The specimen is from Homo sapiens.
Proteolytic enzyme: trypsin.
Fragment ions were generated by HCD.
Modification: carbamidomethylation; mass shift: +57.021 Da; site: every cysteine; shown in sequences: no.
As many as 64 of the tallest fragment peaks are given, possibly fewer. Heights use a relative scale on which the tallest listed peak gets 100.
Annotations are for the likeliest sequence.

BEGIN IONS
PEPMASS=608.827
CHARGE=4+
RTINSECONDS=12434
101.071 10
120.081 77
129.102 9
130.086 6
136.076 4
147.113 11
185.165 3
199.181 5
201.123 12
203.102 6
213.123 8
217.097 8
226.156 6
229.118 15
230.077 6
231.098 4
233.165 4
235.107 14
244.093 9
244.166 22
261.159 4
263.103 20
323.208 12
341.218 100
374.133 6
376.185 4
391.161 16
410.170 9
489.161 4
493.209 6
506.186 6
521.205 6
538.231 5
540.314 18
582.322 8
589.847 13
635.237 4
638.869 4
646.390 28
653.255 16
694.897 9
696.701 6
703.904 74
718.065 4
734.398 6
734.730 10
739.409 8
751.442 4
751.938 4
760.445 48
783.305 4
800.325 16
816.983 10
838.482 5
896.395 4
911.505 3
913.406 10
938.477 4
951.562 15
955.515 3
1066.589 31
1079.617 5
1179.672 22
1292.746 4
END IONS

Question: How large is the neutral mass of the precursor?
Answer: 2431.279 Da = 4 × (m/z − 1.00728).

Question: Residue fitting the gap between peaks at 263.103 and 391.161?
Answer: The distance between the peaks is 128.058, which fits the residue mass of glutamine (Q), 128.059.

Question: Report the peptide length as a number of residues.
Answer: Residue count: 20.

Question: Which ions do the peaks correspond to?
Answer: y1 +K at 147.113, y2 +P at 244.166, y3 +P at 341.218, y9 at 1079.617, y9 2+ at 540.314, y10 2+ +V at 589.847, y11 2+ +I at 646.390, y12 2+ +D at 703.904, y13 2+ +I at 760.445, y14 2+ +L at 816.983, b2 +FD at 263.103, b3 +Q at 391.161, b4 +F at 538.231, b5 +D at 653.255, b6 +F at 800.325, b7 +L at 913.406, y1-H2O at 129.102, y1-NH3 at 130.086, y2-H2O at 226.156, y3-H2O at 323.208, y12-H2O 2+ at 694.897, y13-H2O 2+ at 751.442, y13-NH3 2+ at 751.938, b3-NH3 at 374.133, b4-NH3 at 521.205, b6-NH3 at 783.305, a2 at 235.107, internal ID-CO at 201.123, internal ID at 229.118, internal FL-CO at 233.165, internal DQ at 244.093, internal FL at 261.159, internal DFL at 376.185, internal FDF at 410.170, internal DQFD at 506.186, internal PRDELK at 739.409, imm. Q at 101.071, imm. F at 120.081

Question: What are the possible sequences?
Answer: FDQFDFLIDIVPRDELKPPK (high, 99%)

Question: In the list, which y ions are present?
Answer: y1, y2, y3, y9, y10, y11, y12, y13 and y14.

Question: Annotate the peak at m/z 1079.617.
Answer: Peak at m/z 1079.617, assigned y9: the last 9 residues (PRDELKPPK), charge 1+.

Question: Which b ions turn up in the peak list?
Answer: b2, b3, b4, b5, b6 and b7.